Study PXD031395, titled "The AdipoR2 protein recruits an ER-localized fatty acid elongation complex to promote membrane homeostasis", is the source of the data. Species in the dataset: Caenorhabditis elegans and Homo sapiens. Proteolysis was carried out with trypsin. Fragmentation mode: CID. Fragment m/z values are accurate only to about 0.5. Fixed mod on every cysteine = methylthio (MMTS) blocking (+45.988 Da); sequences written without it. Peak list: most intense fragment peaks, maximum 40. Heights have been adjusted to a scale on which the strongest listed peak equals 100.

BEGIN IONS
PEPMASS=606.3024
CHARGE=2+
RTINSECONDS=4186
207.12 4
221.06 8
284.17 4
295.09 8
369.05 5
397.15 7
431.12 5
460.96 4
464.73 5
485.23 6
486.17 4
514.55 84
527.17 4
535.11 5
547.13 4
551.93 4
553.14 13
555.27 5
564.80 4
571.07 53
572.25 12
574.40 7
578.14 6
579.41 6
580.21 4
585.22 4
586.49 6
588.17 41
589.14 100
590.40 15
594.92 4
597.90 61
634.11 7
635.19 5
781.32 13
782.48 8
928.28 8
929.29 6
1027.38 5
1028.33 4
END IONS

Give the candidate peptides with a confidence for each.
AIVM(+15.99)FCPAGLK [near certain, 99%]

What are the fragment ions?
284.17: b3 | 431.12: b4 | 464.73: y8++ | 485.23: y5 | 514.55: y9++ | 571.07: y10++ | 578.14: b5 | 634.11: y6 | 781.32: y7 | 782.48: y7 M+1 | 928.28: y8 | 929.29: y8 M+1 | 1027.38: y9 | 1028.33: y9 M+1

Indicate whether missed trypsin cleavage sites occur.
No missed cleavages.

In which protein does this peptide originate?
Chondroitin proteoglycan-2 (cpg-2, P41996, Caenorhabditis elegans), residues 332 to 342.

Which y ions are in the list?
y5, y6, y7, y8, y9 and y10.

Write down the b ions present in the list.
b3, b4 and b5.